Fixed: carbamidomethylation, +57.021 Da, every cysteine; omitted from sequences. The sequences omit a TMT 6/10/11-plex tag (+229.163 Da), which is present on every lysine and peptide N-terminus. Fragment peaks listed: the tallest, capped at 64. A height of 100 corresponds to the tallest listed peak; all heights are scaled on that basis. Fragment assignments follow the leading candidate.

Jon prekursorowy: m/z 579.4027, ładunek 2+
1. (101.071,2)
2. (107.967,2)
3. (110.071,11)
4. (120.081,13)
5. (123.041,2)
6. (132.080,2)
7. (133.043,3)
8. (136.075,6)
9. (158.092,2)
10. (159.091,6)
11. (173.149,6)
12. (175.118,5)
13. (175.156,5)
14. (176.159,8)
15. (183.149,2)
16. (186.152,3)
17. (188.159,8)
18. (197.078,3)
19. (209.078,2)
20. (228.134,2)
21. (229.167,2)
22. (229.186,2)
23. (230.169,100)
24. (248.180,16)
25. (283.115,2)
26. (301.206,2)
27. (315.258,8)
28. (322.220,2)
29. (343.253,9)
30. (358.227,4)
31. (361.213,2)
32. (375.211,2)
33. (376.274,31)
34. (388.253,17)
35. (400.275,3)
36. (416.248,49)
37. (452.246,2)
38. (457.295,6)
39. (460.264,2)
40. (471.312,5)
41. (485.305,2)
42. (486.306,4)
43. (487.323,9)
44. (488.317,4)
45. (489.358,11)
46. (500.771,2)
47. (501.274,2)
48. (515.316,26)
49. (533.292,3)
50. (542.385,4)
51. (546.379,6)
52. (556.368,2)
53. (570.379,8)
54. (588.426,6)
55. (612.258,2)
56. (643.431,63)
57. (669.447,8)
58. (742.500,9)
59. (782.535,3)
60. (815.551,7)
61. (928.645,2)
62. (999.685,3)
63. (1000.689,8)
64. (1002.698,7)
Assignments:
ion	m/z
tag ion	230.17
a_1	315.26
b_1	343.25
y_1	376.27
b_2	400.28
b_3	457.30
y_2	489.36
a_4	542.39
b_4	570.38
y_3	588.43
b_5	669.45
b_6	782.54
y_6	815.55
Possible identities:
* LGGIVLK 95%
Modifications: only the fixed ones; Formula: C49[13C]8H102N10[15N]2O12; Matched intensity: 37%; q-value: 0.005; From protein: Sacsin (Sacs, Q9JLC8); Location: 849-855

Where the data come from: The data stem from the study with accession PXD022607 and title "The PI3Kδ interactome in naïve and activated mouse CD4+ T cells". Source species: Mus musculus. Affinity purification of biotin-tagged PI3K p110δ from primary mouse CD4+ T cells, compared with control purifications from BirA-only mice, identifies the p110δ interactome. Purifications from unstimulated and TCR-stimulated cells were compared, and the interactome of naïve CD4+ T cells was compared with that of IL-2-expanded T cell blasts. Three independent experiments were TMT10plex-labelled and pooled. The sample: material: CD4+ T cell blasts; extract: streptavidin affinity purification; mixed: p110δ-AviTag vs control pull-down, unstimulated vs TCR-stimulated. Digestion of the proteins employed trypsin. Instrument = Q Exactive Plus; fragmentation = HCD.